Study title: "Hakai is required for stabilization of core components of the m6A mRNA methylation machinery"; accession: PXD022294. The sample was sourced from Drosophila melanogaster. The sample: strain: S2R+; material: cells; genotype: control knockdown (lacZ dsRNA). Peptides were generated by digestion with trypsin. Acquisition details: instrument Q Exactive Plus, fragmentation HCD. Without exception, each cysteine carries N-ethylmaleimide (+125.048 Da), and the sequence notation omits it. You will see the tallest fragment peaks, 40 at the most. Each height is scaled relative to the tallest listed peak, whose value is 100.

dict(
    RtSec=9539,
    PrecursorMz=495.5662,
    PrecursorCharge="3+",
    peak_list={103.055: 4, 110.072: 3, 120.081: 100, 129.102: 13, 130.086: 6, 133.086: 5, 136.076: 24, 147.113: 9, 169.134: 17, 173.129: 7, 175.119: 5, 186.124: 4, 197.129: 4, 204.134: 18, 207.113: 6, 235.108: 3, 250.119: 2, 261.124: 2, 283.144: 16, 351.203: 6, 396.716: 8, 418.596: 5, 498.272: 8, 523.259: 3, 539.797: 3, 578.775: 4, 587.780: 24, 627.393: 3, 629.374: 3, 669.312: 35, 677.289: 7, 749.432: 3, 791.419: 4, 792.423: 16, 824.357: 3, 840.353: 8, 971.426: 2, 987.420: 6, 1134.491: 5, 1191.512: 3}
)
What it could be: {"FYEREFDFFGK": 0.99}
Molecular formula: C73H93N15O19
Precursor mass error: -0.3 ppm
Explained intensity: 69%
Cleavages seen: 7 of 10
Protein match: Phosphatidylinositol 4-kinase alpha (Pi4KIIIalpha, Q9U1K8)
Position in protein: 1789-1799
Observed mass: 1483.677 Da
Fragment ions:
mz,ion
120.081,immonium F
669.312,y10++
587.780,y9++
136.076,immonium Y
204.134,y2
283.144,a2
129.102,y1-H2O
147.113,y1
498.272,y4
351.203,y3
130.086,y1-NH3
987.420,b7
1134.491,b8
186.124,y2-H2O
578.775,y9-H2O++
523.259,y8++